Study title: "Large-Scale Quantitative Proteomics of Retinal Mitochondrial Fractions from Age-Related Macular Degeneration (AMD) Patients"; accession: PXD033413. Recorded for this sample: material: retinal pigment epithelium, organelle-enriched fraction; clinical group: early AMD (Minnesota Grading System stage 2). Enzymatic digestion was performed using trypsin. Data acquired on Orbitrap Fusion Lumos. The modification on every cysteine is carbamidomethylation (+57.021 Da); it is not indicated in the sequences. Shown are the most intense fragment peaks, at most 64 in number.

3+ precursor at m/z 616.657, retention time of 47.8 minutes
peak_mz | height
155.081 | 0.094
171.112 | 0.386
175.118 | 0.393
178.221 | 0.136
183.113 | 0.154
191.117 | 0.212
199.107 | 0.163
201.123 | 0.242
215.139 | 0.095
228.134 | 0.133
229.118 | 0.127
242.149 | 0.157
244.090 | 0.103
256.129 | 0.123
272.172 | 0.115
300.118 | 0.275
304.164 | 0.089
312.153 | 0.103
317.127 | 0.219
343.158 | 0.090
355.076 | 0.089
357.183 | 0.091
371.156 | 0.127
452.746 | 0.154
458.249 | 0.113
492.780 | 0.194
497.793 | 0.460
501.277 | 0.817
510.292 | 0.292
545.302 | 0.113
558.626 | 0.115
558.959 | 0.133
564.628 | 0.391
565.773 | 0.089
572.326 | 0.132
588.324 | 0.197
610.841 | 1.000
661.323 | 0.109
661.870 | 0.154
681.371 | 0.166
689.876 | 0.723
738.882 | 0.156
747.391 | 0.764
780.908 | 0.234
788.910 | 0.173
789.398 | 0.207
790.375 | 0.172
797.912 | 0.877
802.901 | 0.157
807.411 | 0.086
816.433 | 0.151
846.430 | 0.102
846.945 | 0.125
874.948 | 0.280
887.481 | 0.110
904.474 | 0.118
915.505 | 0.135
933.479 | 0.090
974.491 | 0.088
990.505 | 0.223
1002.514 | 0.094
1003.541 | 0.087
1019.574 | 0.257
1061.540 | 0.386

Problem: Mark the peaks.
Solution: 175.118 y1+, 256.129 internal-GPT, 272.172 y2+, 371.156 internal-GPTD, 497.793 y8++, 564.628 y15+++, 610.841 y10++, 689.876 y12++, 738.882 y13-NH3++, 747.391 y13++, 788.910 b15++, 789.398 y14-NH3++, 797.912 y14++, 846.430 y15++, 874.948 y16++

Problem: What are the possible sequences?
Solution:
1. VGPTDGTPEPQVELRPR (0.99)